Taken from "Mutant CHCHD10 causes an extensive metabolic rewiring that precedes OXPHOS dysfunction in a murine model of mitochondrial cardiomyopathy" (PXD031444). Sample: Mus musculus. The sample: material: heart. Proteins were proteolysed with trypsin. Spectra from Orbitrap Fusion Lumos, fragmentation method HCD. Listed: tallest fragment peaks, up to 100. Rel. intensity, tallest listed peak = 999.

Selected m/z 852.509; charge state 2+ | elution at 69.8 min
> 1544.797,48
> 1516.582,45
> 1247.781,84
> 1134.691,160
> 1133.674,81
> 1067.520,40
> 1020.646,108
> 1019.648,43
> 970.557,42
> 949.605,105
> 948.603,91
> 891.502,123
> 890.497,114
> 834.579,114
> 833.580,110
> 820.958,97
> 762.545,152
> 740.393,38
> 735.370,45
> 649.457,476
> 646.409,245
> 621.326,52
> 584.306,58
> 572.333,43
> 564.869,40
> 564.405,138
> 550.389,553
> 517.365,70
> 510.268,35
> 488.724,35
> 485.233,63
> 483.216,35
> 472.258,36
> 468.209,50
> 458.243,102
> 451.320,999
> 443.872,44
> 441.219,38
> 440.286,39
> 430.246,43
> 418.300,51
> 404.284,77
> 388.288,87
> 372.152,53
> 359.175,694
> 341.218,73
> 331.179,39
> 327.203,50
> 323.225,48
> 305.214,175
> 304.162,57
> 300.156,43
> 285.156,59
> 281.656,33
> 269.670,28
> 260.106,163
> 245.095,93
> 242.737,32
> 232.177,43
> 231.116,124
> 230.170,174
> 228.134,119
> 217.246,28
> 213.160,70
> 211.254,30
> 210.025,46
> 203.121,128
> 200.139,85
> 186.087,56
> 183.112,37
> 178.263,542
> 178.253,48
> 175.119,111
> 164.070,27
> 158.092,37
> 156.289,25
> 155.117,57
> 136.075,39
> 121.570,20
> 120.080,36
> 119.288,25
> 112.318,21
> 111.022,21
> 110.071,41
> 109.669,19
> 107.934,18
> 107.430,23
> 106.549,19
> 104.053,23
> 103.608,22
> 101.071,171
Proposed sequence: VMQVLNADAIVVK(+304.21), 0.99
Modifications: a TMTpro tag on K13
Elemental formula: C70[13C]7H135N17[15N]2O21S
Monoisotopic mass: 1702.9976 Da
Matched intensity: 55%
Cleavages seen: 10 of 12
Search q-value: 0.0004
Explained peaks:
101.071 immonium Q
104.053 immonium M
158.092 int(NA-28)
186.087 int(NA)
200.139 int(QV-28)
203.121 a2
213.160 int(VL)
228.134 int(QV)
231.116 b2
260.106 int(MQ)
300.156 int(DAI)
305.214 whole tag
327.203 int(VLN)
331.179 a3
341.218 int(QVL)
359.175 b3
372.152 int(NADA)
430.246 a4
441.219 b4-17
451.320 y1
458.243 b4
472.258 int(MQVL)
550.389 y2
649.457 y3
762.545 y4
833.580 y5
834.579 y5 isotope
948.603 y6
949.605 y6 isotope
1019.648 y7